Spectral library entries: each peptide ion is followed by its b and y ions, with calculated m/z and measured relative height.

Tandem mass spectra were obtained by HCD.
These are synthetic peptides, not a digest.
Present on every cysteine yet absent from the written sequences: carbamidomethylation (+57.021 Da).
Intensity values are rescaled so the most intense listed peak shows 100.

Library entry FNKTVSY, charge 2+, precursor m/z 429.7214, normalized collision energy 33
182.081=100.0 y1
262.119=9.0 b2
269.113=45.0 y2
390.214=7.0 b3
491.261=10.0 b4
590.330=4.0 b5
597.324=20.0 y5
677.362=8.0 b6
711.367=16.0 y6

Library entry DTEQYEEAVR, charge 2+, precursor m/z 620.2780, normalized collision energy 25
175.119=26.0 y1
217.082=31.0 b2
274.187=14.0 y2
345.224=25.0 y3
346.124=16.0 b3
383.690=6.0 y6++
447.719=8.0 y7++
474.183=21.0 b4
474.267=35.0 y4
512.241=11.0 y8++
562.765=4.0 y9++
603.310=66.0 y5
637.246=10.0 b5
766.373=100.0 y6
894.432=51.0 y7
966.369=2.0 b8
1023.474=23.0 y8
1065.437=1.0 b9

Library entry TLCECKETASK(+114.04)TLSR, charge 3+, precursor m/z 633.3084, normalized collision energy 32
175.119=12.0 y1
215.139=23.0 b2
262.151=11.0 y2
375.235=9.0 y3
403.230=8.0 y6++
438.749=5.0 y7++
476.283=35.0 y4
697.856=11.0 y11++
718.421=9.0 y5
762.378=14.0 y12++
805.453=32.0 y6
842.393=100.0 y13++
876.490=22.0 y7
898.935=8.0 y14++
921.380=4.0 b7
977.537=26.0 y8
1106.580=31.0 y9
1234.675=9.0 y10

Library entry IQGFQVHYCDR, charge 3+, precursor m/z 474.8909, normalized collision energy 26
175.119=6.0 y1
242.150=12.0 b2
299.171=1.0 b3
375.653=8.0 y5++
425.187=6.0 y6++
450.177=7.0 y3
489.217=7.0 y7++
562.751=8.0 y8++
591.261=100.0 y9++
613.240=20.0 y4
655.291=19.0 y10++
750.299=29.0 y5
849.367=12.0 y6
977.426=4.0 y7

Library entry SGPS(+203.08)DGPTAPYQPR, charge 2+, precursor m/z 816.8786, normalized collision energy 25
242.114=3.0 b3
272.172=31.0 y2
400.230=8.0 y3
465.246=2.0 y8++
493.756=2.0 y9++
563.294=3.0 y4
660.346=100.0 y5
731.383=15.0 y6
744.852=8.0 y12++
832.431=2.0 y7
929.484=32.0 y8
986.505=48.0 y9
1101.532=12.0 y10

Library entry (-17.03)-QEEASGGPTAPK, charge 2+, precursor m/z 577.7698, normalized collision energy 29
147.113=11.0 y1
241.082=49.0 b2
244.166=100.0 y2
315.203=14.0 y3
357.693=5.0 y8++
370.124=71.0 b3
393.211=2.0 y9++
416.250=2.0 y4
441.162=26.0 b4
513.303=19.0 y5
528.194=14.0 b5
570.325=28.0 y6
585.215=3.0 b6
627.346=84.0 y7
642.237=8.0 b7
714.378=83.0 y8
785.415=23.0 y9
914.458=2.0 y10

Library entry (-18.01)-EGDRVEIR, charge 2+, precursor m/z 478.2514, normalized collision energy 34
169.061=2.0 b2
175.119=46.0 y1
284.088=5.0 b3
288.203=100.0 y2
336.711=40.0 y5++
394.225=2.0 y6++
417.246=29.0 y3
440.189=13.0 b4
516.314=22.0 y4
539.257=14.0 b5
668.300=95.0 b6
781.384=13.0 b7

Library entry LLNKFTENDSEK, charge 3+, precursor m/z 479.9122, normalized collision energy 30
147.113=47.0 y1
227.175=39.0 b2
276.155=12.0 y2
359.218=5.0 b6++
363.187=45.0 y3
411.677=5.0 y7++
469.313=31.0 b4
478.214=39.0 y4
485.212=4.0 y8++
549.259=21.0 y9++
592.257=100.0 y5
606.281=58.0 y10++
616.382=12.0 b5
662.823=27.0 y11++
717.429=7.0 b6
721.300=65.0 y6
822.348=71.0 y7
846.472=6.0 b7
969.416=63.0 y8

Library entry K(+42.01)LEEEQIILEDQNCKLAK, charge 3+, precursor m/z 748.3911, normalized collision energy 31
147.113=26.0 y1
218.150=23.0 y2
284.197=51.0 b2
331.234=15.0 y3
413.239=28.0 b3
459.329=6.0 y4
513.279=6.0 b8++
542.282=16.0 b4
609.811=23.0 y10++
619.360=9.0 y5
666.353=6.0 y11++
671.325=15.0 b5
722.895=7.0 y12++
733.403=17.0 y6
786.924=5.0 y13++
799.383=57.0 b6
851.446=9.0 y14++
861.461=21.0 y7
912.467=43.0 b7
915.967=5.0 y15++
976.488=46.0 y8
980.488=83.0 y16++
1025.551=8.0 b8
1037.030=28.0 y17++
1105.531=56.0 y9
1218.615=100.0 y10
1331.699=61.0 y11
1444.783=8.0 y12

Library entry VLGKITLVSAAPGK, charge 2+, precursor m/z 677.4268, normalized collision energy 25
147.113=8.0 y1
204.134=5.0 y2
213.160=14.0 b2
270.181=5.0 b3
301.187=100.0 y3
372.224=13.0 y4
398.276=17.0 b4
443.261=6.0 y5
511.360=33.0 b5
530.293=22.0 y6
542.840=10.0 y11++
571.351=58.0 y12++
612.408=11.0 b6
627.893=22.0 y13++
629.362=20.0 y7
725.492=12.0 b7
742.446=14.0 y8
843.493=67.0 y9
911.592=3.0 b9
956.578=60.0 y10
982.630=7.0 b10
1053.667=35.0 b11
1084.672=2.0 y11
1141.694=25.0 y12

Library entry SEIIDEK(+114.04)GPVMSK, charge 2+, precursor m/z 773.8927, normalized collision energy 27
147.113=9.0 y1
217.082=56.0 b2
234.145=32.0 y2
330.166=61.0 b3
365.185=31.0 y3
443.250=12.0 b4
552.771=11.0 y9++
558.277=6.0 b5
561.307=16.0 y5
609.313=22.0 y10++
618.328=45.0 y6
665.855=31.0 y11++
687.320=7.0 b6
730.377=5.0 y12++
860.466=30.0 y7
929.457=13.0 b7
986.479=6.0 b8
989.508=24.0 y8
1104.535=100.0 y9
1182.600=11.0 b10
1217.620=52.0 y10
1313.641=10.0 b11
1330.703=10.0 y11

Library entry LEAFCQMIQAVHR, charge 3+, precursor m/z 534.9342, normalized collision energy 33
175.119=42.0 y1
241.645=2.0 y4++
243.134=66.0 b2
305.675=2.0 y5++
312.178=35.0 y2
314.171=14.0 b3
411.246=25.0 y3
461.239=6.0 b4
482.283=51.0 y4
491.766=3.0 y8++
571.781=31.0 y9++
610.342=100.0 y5
645.316=16.0 y10++
680.834=40.0 y11++
723.426=63.0 y6
749.329=9.0 b6
854.466=40.0 y7
880.369=7.0 b7
982.525=32.0 y8
1142.556=16.0 y9

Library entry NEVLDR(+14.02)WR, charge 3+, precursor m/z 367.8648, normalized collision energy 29
175.119=7.0 y1
244.093=3.0 b2
266.161=25.0 y3++
323.675=33.0 y4++
361.198=4.0 y2
380.217=100.0 y5++
429.751=42.0 y6++
494.272=9.0 y7++